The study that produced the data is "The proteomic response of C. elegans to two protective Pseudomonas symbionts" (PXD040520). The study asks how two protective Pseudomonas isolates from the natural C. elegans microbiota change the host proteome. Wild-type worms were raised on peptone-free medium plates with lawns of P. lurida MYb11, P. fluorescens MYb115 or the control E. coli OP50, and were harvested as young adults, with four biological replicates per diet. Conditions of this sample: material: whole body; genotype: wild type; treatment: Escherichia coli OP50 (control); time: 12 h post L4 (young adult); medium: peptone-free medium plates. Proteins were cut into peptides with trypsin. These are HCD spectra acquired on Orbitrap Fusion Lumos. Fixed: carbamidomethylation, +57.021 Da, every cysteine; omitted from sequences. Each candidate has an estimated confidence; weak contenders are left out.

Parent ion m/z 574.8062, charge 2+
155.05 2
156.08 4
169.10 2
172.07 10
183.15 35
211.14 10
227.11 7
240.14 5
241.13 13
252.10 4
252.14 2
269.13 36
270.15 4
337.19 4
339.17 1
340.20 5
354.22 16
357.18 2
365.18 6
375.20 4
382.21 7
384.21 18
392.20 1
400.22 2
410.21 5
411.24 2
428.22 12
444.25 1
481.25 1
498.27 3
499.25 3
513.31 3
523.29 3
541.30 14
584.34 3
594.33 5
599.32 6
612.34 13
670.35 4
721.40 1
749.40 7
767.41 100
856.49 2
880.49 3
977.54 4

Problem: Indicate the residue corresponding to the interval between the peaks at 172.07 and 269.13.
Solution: The gap equals 97.06 and corresponds to proline (P), which has a residue mass of 97.05.

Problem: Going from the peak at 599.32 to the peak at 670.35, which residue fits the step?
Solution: Subtraction gives 71.03, which matches the residue mass of alanine (A) (71.04).

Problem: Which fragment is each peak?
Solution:
mz,ion
156.08,y1
227.11,y2
340.20,y3
411.24,y4
498.27,y5
599.32,y6
670.35,y7
767.41,y8
384.21,y8 2+
880.49,y9
977.54,y10
172.07,b2
269.13,b3
382.21,b4
749.40,y8-H2O
375.20,y8-H2O 2+
155.05,b2-NH3
252.10,b3-NH3
365.18,b4-NH3
241.13,a3
354.22,a4
169.10,PA internal
183.15,PI-CO internal
211.14,PI internal
252.14,PAT-H2O internal
270.15,PAT internal
357.18,PATS internal
428.22,PATSA internal
541.30,PATSAI internal

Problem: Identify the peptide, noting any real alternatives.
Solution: GNPIPATSAIAH (99%)